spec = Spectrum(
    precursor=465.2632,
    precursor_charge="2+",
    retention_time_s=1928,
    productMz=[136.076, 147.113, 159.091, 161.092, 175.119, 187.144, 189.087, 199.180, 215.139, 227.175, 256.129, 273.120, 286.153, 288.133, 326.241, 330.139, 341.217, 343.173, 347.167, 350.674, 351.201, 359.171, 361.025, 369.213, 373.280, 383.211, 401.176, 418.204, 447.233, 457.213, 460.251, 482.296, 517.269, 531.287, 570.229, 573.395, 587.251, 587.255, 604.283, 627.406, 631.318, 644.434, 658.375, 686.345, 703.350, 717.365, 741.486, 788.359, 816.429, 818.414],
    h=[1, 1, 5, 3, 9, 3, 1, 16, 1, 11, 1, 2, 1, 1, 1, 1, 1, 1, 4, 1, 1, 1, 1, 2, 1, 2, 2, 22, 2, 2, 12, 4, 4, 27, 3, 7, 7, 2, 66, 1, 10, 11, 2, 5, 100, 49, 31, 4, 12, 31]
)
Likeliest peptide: LIVWGADR
Est. probability: 98%
Molecular formula: C43H68N12O11
Monoisotopic mass: 928.5131 Da
Error: -1.3 ppm
From protein: Biotin carboxylase (CHLRE_08g359350v5, A0A2K3DGE7)
Protein positions: 430-437
Taxon: Chlamydomonas reinhardtii
Neutral mass: 928.512 Da
Peak labels: y1 (175.119) | y4 (418.204) | y5 (604.283) | y6 (703.350) | y7 (816.429) | b2 (227.175) | b3 (326.241) | y2-17 (273.120) | y3-18 (343.173) | y4-17 (401.176) | y5-17 (587.255) | a2 (199.180) | int VW (286.153) | imm. W (159.091)

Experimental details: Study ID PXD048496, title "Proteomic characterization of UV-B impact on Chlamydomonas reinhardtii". In terms of species, the sample is from Chlamydomonas reinhardtii. The study examines how UV-B exposure changes the proteome of the green alga Chlamydomonas reinhardtii, with attention to photoprotection and light-harvesting complex proteins. Cells were exposed to UV-B or kept under a UV-B-blocking filter, both under dim white light, for 16 h, in three biological replicates each. Sample conditions: material: cells, membrane-enriched pellet; treatment: UV-B; time: 16 h; medium: High Salt Medium. The enzyme used for digestion was trypsin. Which instrument? Q Exactive HF.